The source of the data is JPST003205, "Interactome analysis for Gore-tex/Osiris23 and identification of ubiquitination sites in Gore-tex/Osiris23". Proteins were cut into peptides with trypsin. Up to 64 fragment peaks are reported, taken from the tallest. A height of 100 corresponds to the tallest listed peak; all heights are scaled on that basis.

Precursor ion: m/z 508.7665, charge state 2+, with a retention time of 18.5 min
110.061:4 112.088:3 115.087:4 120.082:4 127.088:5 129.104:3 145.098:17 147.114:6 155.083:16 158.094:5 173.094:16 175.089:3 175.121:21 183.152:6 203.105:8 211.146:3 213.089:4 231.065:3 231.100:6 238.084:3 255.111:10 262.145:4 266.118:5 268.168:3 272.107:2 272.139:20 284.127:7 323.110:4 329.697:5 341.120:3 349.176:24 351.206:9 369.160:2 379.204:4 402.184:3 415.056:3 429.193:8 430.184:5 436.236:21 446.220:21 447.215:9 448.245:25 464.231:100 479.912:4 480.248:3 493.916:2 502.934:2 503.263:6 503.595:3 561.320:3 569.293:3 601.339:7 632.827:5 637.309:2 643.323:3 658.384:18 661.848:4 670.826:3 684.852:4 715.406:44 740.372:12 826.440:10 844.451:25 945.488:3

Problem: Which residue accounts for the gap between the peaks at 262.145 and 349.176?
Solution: Gap 87.031: serine (S), residue mass 87.032.

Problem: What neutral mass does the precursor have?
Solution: The m/z less the proton mass (1.00728), all multiplied by 2, is 1015.518 Da.

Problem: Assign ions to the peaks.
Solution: 129.104 (y1-H2O); 145.098 (a2); 147.114 (y1); 155.083 (b2-H2O); 173.094 (b2); 262.145 (y2); 268.168 (internal-GPI); 284.127 (b3-H2O); 329.697 (y6 2+); 349.176 (y3); 448.245 (y4); 569.293 (b6); 658.384 (y6); 715.406 (y7); 826.440 (y8-H2O); 844.451 (y8); 945.488 (y9)

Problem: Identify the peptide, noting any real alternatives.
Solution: ATEGPIVSDK (0.99)

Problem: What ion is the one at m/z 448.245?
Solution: m/z 448.245 is y4: the last 4 residues (VSDK), charge 1+.

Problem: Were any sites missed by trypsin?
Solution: Zero.